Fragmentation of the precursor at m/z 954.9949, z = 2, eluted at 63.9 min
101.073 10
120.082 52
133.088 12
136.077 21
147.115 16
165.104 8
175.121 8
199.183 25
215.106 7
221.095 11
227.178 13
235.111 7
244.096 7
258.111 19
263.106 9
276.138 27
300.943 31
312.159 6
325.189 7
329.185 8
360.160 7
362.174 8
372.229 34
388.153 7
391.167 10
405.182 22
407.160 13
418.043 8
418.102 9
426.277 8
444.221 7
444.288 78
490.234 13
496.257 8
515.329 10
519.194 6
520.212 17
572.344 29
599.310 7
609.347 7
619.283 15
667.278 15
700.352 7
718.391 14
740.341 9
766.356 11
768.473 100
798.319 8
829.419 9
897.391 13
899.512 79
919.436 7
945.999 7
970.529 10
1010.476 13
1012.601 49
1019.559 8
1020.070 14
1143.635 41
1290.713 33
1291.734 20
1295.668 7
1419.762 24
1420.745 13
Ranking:
- VDFQEFMIMPVGAPTVK (confidence 0.99)
Elemental formula: C88H137N19O24S2
Monoisotopic mass: 1907.9525 Da
Share of listed intensity explained: 64%
Cleavages seen: 12 of 16
Neutral mass: 1907.975 Da
Residues the ladder does not order: V1-D2, P10-V11, P14-V16
Ions assigned: 768.473 [y8], 899.512 [y9], 444.288 [y4], 120.082 [imm F], 1012.601 [y10], 1143.635 [y11], 1290.713 [y12], 572.344 [y6], 276.138 [int(FQ)], 1419.762 [y13], 405.182 [int(FQE)], 258.111 [int(QE)], 520.212 [int(DFQE)], 147.115 [y1], 619.283 [b5], 490.234 [b4], 1010.476 [b8], 897.391 [b7], 766.356 [b6], 515.329 [y5], 101.073 [imm Q], 391.167 [int(DFQ)], 263.106 [int(DF)], 362.174 [b3], 426.277 [y4-18], 215.106 [b2], 235.111 [int(DF-28)], 325.189 [int(PVGA)], 945.999 [prec-18(2+)]

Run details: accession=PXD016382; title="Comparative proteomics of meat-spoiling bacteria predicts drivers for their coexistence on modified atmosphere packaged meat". The sample: material: bacterial cells; medium: meat simulation medium; time: exponential growth phase. Digested with trypsin. Recorded with HCD fragmentation (instrument: Q Exactive HF-X).